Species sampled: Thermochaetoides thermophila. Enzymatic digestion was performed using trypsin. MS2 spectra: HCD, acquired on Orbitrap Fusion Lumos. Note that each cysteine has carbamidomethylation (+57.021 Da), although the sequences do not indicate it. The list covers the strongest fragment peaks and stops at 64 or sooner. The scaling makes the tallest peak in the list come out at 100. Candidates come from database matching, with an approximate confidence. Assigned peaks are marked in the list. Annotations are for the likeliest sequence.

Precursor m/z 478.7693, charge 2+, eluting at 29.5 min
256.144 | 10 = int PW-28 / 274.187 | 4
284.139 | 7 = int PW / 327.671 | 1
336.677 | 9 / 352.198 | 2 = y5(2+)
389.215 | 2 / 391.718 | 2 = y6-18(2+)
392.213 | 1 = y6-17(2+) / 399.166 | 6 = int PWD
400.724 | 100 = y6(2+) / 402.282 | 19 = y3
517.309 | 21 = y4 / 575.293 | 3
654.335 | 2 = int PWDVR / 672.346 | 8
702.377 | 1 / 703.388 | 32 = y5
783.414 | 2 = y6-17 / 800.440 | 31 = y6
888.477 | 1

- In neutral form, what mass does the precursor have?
  955.524 Da = 2 × (m/z − 1.00728).

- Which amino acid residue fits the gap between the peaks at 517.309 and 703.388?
  A difference of 186.079 is observed; it matches tryptophan (W), residue mass 186.079.

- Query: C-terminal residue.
  K, lysine.

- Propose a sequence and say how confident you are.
  GVPWDVRK, secure

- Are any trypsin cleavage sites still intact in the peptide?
  Missed cleavages: 1; C-terminal to R7.

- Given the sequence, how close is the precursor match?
  The deviation from the calculated m/z of 478.7693 is +0.1 ppm.

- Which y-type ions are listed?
  y3, y4, y5 and y6.